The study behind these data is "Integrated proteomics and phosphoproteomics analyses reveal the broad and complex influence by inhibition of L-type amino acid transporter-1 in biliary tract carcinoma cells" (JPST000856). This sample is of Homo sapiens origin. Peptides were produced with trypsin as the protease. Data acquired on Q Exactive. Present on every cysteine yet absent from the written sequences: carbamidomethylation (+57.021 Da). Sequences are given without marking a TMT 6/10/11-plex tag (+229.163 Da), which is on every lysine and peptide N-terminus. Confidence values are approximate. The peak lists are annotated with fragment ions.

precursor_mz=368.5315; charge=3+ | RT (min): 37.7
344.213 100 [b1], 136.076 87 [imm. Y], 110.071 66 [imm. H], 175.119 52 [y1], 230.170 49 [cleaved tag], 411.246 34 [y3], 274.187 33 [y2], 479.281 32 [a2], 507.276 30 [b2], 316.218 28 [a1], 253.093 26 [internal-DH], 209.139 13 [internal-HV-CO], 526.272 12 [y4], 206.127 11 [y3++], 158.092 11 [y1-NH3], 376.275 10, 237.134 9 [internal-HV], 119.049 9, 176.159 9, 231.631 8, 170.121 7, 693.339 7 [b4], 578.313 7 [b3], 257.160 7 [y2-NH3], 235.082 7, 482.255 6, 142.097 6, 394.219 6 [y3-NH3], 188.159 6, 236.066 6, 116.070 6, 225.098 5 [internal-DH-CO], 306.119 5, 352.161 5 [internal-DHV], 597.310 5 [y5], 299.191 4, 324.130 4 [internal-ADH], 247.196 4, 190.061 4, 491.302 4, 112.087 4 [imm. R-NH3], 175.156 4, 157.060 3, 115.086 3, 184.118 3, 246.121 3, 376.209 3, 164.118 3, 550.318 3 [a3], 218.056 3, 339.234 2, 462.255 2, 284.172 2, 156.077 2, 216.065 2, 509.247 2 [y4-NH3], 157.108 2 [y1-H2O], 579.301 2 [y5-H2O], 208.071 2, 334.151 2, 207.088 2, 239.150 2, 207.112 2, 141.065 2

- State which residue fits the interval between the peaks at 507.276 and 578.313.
  A gap of 71.037 fits alanine (A), residue mass 71.037.

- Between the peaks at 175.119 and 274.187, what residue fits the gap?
  The difference is 99.068, which corresponds to valine (V), residue mass 99.068.

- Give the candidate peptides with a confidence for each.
  NYADHVR, 99%

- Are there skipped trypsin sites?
  No site was missed.